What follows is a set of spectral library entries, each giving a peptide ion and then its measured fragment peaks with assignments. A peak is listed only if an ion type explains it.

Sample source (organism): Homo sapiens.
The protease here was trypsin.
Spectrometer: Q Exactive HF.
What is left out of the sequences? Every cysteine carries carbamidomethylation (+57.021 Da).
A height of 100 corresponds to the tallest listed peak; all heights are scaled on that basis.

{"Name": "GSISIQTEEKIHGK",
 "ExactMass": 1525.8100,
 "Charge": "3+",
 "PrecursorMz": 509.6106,
 "m_z": [145.060,147.113,173.129,201.123,204.135,230.114,240.133,242.151,258.146,327.167,329.183,341.195,526.281,526.778,535.285,635.341,711.405,941.509,1052.526,1069.552],
 "RelativeIntensity": [21.5,25.0,100.0,47.4,28.9,11.8,23.7,13.3,25.8,14.8,8.5,31.3,31.7,52.3,15.5,36.2,9.5,46.4,11.4,9.6],
 "ann": ["b(2)","y(1)","int SI-CO","int SI","y(2)","int QT","b(3)-H2O","int IQ","b(3)","b(4)-H2O","int SIQ","y(3)","y(9)-H2O^2+","y(9)-NH3^2+","y(9)^2+","y(11)^2+","y(6)","y(8)","y(9)-NH3","y(9)"]}
Conf.: 0.99

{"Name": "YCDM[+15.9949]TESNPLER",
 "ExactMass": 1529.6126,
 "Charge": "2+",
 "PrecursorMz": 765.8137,
 "m_z": [175.118,324.100,439.126,514.296,628.347,715.375,844.422,945.456,1028.501,1207.536],
 "RelativeIntensity": [51.0,44.4,36.9,94.7,29.8,96.8,74.6,100.0,43.7,37.5],
 "ann": ["y(1)","b(2)","b(3)","y(4)","y(5)","y(6)","y(7)","y(8)","y(9)-CH4SO","y(10)"]}
Conf.: 0.99

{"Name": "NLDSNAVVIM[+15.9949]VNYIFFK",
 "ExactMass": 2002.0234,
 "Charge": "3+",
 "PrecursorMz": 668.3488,
 "m_z": [147.112,200.141,228.132,294.180,388.146,441.254,598.246,615.281,714.343,717.386,813.403,831.451],
 "RelativeIntensity": [44.9,100.0,29.9,41.9,34.3,51.8,39.0,41.8,34.8,27.2,25.7,24.2],
 "ann": ["y(1)","a(2)","b(2)","y(2)","int DSNA","y(3)","b(6)-NH3","b(6)","b(7)","y(5)","b(8)","y(6)"]}
Conf.: 0.99

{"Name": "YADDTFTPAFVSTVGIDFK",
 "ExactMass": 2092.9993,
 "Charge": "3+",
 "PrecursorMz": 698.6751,
 "m_z": [141.101,147.112,169.097,173.128,187.107,201.122,207.111,235.108,270.145,286.139,294.181,316.164,409.207,415.235,579.312,678.386,779.427,796.323,866.464,964.392,982.413],
 "RelativeIntensity": [22.4,47.2,48.4,16.8,21.4,13.0,44.1,33.9,27.2,29.6,89.0,43.3,46.0,13.3,90.5,43.0,28.1,30.3,100.0,15.5,25.1],
 "ann": ["int PA-CO","y(1)","int PA","int TV-CO","int VS","int TV","a(2)","b(2)","int TPA","int GID","y(2)","int PAF","y(3)","int PAFV","y(5)","y(6)","y(7)","b(7)-H2O","y(8)","b(9)-H2O","b(9)"]}
Conf.: 0.99